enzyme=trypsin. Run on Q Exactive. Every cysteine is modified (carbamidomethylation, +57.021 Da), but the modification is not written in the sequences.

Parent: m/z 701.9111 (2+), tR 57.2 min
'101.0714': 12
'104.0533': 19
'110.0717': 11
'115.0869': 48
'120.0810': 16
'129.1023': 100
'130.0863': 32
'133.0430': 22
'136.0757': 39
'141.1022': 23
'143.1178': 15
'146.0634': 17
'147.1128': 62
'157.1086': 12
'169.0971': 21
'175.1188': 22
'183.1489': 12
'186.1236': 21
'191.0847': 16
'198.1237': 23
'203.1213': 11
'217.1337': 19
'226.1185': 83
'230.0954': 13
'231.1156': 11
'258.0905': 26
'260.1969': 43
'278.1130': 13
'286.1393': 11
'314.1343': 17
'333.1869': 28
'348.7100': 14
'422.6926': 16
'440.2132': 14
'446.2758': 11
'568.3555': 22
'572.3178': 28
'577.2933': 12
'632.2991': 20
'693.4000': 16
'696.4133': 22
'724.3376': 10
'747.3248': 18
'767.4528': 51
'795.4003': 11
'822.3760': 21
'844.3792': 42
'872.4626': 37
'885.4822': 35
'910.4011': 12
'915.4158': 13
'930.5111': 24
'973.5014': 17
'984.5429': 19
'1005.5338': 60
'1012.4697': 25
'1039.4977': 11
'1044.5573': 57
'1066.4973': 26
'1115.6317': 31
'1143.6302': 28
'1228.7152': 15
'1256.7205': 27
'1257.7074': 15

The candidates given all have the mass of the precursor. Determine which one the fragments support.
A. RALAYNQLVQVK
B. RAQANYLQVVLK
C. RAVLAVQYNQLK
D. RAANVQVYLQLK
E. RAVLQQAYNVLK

Option E. Count of matched b and y ions: 3 for A, 6 for B, 5 for C, 6 for D and 11 for E.

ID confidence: near certain, 99%
Labelled peaks: y_1 (147.1128), y_2 (260.1969), b_5 (568.3555), b_6 (696.4133), b_6++ (348.7100), b_7 (767.4528), b_8 (930.5111), b_9 (1044.5573), b_10 (1143.6302), b_10++ (572.3178), b_11 (1256.7205), y_1-H2O (129.1023), y_1-NH3 (130.0863), a_10 (1115.6317), a_11 (1228.7152), p-NH3++ (693.4000), imm(Q) (101.0714), imm(Y) (136.0757)